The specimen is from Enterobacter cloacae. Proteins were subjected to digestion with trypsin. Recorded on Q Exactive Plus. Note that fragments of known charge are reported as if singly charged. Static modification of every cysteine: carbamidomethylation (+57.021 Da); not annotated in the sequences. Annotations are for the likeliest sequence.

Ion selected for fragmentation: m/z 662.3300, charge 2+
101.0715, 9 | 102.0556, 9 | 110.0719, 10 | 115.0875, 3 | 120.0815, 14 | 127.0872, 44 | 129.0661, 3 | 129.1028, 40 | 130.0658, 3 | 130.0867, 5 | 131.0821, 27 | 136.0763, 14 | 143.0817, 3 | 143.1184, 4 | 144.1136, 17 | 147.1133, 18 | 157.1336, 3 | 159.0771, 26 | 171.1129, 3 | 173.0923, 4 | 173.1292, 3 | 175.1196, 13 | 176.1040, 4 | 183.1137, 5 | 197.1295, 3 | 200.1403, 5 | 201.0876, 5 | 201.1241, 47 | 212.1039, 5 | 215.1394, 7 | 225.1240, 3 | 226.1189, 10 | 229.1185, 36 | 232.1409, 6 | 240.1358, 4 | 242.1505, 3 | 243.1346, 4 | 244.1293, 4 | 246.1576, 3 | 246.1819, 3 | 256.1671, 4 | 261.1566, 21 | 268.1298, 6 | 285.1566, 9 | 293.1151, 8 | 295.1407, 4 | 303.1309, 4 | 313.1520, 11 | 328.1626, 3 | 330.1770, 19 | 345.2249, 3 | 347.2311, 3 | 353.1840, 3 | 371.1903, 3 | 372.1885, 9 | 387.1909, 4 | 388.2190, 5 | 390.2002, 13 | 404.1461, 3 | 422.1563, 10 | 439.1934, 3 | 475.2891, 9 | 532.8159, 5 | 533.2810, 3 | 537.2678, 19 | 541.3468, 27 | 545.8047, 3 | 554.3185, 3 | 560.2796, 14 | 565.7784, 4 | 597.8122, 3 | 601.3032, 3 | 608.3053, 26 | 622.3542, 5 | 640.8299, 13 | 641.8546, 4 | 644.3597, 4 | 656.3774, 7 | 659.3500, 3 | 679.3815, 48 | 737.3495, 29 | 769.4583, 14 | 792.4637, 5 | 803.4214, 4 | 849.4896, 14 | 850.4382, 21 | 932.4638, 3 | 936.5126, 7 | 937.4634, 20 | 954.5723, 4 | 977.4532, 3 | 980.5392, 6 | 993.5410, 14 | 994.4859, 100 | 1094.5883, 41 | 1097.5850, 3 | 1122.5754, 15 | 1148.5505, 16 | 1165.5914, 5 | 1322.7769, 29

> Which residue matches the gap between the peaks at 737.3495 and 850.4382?
Here the gap is 113.0887, a match for leucine or isoleucine (L/I) with its residue mass of 113.0841.

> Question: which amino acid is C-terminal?
Lysine, i.e. K.

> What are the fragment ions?
imm E = 102.0556, imm F = 120.0815, y1-H2O = 129.1028, y1-NH3 = 130.0867, a2 = 131.0821, y1 = 147.1133, b2 = 159.0771, y2-NH3 = 244.1293, y2 = 261.1566, b6-H2O++ = 285.1566, b3-NH3 = 313.1520, b3 = 330.1770, y3-H2O = 372.1885, internal GSLE = 387.1909, y3 = 390.2002, y4 = 537.2678, y5 = 608.3053, y6 = 737.3495, y7 = 850.4382, y8 = 937.4634, y9-NH3 = 977.4532, y9 = 994.4859, y10 = 1165.5914

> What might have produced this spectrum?
  SAK[+43.0058]GSLEAFENK | fairly confident, 90%

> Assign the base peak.
Assignment for m/z 994.4859: y9, i.e. the last 9 residues (GSLEAFENK), charge 1+.

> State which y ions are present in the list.
y1, y2, y3, y4, y5, y6, y7, y8, y9 and y10.